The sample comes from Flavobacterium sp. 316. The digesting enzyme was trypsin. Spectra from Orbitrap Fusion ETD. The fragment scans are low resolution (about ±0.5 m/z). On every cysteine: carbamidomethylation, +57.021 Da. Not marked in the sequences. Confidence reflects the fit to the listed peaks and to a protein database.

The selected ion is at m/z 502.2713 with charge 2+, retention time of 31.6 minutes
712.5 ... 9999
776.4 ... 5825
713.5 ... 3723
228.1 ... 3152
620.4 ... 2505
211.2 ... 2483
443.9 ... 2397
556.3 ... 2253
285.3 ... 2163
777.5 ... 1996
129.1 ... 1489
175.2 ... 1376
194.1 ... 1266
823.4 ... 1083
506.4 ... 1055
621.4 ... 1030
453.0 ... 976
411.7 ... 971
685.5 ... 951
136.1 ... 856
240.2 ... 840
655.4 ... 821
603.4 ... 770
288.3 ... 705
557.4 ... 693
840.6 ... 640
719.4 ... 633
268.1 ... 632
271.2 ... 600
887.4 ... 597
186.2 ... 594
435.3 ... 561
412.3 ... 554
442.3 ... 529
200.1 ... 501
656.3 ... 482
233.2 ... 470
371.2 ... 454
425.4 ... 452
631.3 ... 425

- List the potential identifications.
  VQGVNAM[+15.9949]IR
Reliability: confident

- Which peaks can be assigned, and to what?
  y1+ 175.2, a2+ 200.1, b2-NH3+ 211.2, b2+ 228.1, b3-NH3+ 268.1, y2-NH3+ 271.2, b3+ 285.3, y2+ 288.3, y3+ 435.3, y8++ 453.0, y4+ 506.4, y5-NH3+ 603.4, y5+ 620.4, y5+ iso1 621.4, y6+ 719.4, y7+ 776.4, y7+ iso1 777.5, y8-NH3+ 887.4

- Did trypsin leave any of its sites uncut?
  No site was missed.

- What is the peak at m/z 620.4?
  That's y5+ at m/z 620.4, in other words the last 5 residues (NAMIR), charge 1+.

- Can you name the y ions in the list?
  y1, y2, y3, y4, y5, y6, y7 and y8.

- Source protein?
  Aldehyde dehydrogenase (NU08_0214, A0A444W4F7, Flavobacterium anhuiense), residues 151 to 159; it is shared, with other genes numbering 1.